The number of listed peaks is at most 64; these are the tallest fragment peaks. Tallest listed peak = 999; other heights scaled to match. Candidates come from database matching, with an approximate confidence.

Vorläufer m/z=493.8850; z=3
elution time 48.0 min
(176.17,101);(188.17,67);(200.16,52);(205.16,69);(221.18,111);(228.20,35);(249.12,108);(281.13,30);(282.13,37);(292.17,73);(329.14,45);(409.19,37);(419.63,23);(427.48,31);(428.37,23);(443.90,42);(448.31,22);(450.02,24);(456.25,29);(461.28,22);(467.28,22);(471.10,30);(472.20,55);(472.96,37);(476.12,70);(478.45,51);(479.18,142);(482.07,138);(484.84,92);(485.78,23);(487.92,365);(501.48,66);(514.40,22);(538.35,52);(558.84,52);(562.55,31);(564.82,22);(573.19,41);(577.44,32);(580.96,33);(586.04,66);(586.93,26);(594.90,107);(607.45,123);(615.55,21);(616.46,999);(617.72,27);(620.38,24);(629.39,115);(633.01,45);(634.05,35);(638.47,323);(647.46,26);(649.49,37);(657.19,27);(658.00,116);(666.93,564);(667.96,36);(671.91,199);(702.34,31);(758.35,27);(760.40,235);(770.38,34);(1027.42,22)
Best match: FTDDDKTDHLSW
Confidence: 0.99
Mods: none; Chemical formula: C65H90N16O24; Calculated monoisotopic mass: 1478.6314 Da; Precursor mass error: +1.2 ppm; Backbone bonds with an ion: 10 of 11; Source protein: Rho GDP-dissociation inhibitor 1 (ARHGDIA, P52565); Protein's organism: Homo sapiens; Precursor neutral mass: 1478.633 Da; Termini: one end was not made by the enzyme; Order not fixed by the main ion series: D8-H9
Interpreted peaks:
mz,ion
205.16,y1
221.18,a2
249.12,b2
292.17,y2
443.90,y7 2+
479.18,b4
487.92,precursor-H2O 3+
501.48,y8 2+
538.35,b9 2+
558.84,y9 2+
594.90,b10 2+
607.45,y10-H2O 2+
616.46,y10 2+
629.39,b11-H2O 2+
638.47,b11 2+
657.19,y5
658.00,y11-H2O 2+
666.93,y11 2+
758.35,y6

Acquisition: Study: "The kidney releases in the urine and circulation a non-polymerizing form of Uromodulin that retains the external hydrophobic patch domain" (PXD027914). The sample derives from Homo sapiens. Sample conditions: method: Orbitrap Fusion Lumos, chymotrypsin digest, CID. Protease: chymotrypsin. Fragmentation type: CID. Fragment m/z values are accurate only to about 0.5.